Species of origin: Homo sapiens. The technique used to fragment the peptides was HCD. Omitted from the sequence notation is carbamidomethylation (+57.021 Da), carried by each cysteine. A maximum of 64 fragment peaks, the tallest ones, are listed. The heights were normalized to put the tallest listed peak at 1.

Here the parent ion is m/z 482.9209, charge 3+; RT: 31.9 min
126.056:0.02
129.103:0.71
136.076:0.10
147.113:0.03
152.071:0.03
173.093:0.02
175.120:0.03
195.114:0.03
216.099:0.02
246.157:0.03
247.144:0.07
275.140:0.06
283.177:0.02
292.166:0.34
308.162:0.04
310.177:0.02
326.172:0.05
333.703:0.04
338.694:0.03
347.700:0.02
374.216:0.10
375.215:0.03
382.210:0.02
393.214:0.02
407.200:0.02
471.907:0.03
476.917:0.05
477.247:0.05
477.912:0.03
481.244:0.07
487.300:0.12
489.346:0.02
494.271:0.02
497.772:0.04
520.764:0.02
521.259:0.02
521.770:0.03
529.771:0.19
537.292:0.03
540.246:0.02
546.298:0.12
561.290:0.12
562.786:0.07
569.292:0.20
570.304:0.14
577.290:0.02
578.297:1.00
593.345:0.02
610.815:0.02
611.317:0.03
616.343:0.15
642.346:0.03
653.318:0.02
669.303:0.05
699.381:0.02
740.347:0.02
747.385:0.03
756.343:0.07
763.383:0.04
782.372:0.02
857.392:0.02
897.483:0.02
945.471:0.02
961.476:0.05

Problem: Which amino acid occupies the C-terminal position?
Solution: R (arginine).

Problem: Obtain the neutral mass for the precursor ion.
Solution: 1445.741 Da; that is (m/z − 1.00728) times 3.

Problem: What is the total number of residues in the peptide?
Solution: 12 residues in total.

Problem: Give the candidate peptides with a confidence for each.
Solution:
* YKPPPTM(+15.99)EIQAR [high]

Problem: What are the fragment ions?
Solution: 136.076 imm(Y), 175.120 y1, 195.114 b3++, 246.157 y2, 275.140 b2-NH3, 292.166 b2, 374.216 y3, 393.214 int. PPPT, 407.200 b7-H2O++, 476.917 p-H2O+++, 477.247 p-NH3+++, 481.244 y8++, 487.300 y4, 497.772 y9-CH4SO++, 520.764 y9-H2O++, 521.259 y9-NH3++, 529.771 y9++, 546.298 y10-CH4SO++, 569.292 y10-H2O++, 578.297 y10++, 616.343 y5, 642.346 y11++, 699.381 y6-CH4SO, 763.383 y6, 897.483 y8-CH4SO, 961.476 y8

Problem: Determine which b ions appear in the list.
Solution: b2 and b3.

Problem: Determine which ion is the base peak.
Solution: The ion at m/z 578.297 is y10++, corresponding to the last 10 residues (PPPTMEIQAR), charge 2+.

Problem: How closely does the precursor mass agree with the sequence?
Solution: Referenced to the computed m/z of 482.9185, the error is +5.0 ppm.

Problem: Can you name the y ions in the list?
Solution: y1, y2, y3, y4, y5, y6, y8, y9, y10 and y11.